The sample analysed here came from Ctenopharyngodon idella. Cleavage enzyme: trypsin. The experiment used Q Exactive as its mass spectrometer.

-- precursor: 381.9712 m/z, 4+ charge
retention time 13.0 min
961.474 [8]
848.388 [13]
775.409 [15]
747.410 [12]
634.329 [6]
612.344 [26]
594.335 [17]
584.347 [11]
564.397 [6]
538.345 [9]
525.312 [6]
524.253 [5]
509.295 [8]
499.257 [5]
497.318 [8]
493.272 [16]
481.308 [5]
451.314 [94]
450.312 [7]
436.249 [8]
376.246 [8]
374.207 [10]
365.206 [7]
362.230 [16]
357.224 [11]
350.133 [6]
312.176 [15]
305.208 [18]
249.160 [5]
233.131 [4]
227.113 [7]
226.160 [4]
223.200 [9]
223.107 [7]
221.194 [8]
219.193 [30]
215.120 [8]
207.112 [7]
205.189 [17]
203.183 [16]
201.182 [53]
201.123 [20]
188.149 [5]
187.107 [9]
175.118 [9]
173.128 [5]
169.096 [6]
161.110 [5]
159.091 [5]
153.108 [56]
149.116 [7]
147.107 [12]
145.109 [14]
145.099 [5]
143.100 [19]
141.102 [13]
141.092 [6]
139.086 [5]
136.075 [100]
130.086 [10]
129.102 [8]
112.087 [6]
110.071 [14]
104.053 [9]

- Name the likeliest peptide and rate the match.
  LSRPASYADIK(itraq8)
Estimated confidence: 0.99

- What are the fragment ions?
  136.075 (imm Y) | 451.314 (y1) | 612.344 (b6) | 201.123 (b2) | 594.335 (b6-18) | 775.409 (b7) | 747.410 (a7) | 357.224 (b3) | 584.347 (a6) | 961.474 (b9) | 497.318 (a5) | 350.133 (int. YAD) | 564.397 (y2) | 112.087 (imm R-17) | 525.312 (b5) | 173.128 (a2) | 226.160 (y1^2)

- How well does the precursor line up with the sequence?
  The m/z calculates to 381.9726, so the error is -3.8 ppm.

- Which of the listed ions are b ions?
  b2, b3, b5, b6, b7 and b9.

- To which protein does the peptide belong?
  glyceraldehyde-3-phosphate dehydrogenase (phosphorylating) (GAPDH, F8QMS9), residues 217 to 227; the same sequence is also encoded elsewhere (other genes: 1).

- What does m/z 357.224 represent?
  The ion b3 gives the peak at m/z 357.224; it corresponds to the first 3 residues (LSR), charge 1+.